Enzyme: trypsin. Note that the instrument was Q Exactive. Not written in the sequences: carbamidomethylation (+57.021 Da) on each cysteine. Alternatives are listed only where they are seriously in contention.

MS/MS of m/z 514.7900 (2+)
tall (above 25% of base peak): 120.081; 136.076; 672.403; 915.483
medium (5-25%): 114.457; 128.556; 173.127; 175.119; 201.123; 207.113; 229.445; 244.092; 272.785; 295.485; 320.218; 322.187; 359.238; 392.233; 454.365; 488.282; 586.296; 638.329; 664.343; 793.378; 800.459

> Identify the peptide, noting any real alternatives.
IDQALEALR (almost certain, 99%)

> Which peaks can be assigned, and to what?
y_1 at 175.119, a_2 at 201.123, y_3 at 359.238, y_4 at 488.282, y_6 at 672.403, y_7 at 800.459, y_8 at 915.483

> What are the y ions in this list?
y1, y3, y4, y6, y7 and y8.

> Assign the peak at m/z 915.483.
m/z 915.483 corresponds to y_8, i.e. the last 8 residues (DQALEALR), charge 1+.